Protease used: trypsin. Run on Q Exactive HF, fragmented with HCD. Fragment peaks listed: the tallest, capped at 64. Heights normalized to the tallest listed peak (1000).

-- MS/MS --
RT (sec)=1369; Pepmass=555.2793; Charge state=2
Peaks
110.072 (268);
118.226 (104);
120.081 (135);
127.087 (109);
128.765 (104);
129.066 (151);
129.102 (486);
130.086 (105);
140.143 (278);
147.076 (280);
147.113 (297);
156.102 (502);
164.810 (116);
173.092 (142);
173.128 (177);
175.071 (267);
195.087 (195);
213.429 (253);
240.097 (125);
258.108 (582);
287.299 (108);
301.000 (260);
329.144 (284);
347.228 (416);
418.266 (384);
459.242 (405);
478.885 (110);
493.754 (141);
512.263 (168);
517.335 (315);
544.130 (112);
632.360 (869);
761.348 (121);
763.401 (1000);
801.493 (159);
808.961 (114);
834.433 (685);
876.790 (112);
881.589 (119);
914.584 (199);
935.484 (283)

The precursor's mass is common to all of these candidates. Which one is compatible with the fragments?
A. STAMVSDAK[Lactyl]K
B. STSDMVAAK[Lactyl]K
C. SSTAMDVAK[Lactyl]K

C. Totals of matched b and y ions: 3 for A, 4 for B and 9 for C.

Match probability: 0.90
Peaks accounted for: 763.40 (y6) | 632.36 (y5) | 834.43 (y7) | 258.11 (b3-H2O) | 129.10 (y1-H2O) | 347.23 (y2) | 459.24 (y8-H2O^2+) | 418.27 (y3) | 517.34 (y4) | 147.11 (y1) | 329.14 (b4-H2O) | 935.48 (y8) | 147.08 (a2) | 175.07 (b2) | 173.09 (int(TA)) | 130.09 (y1-NH3)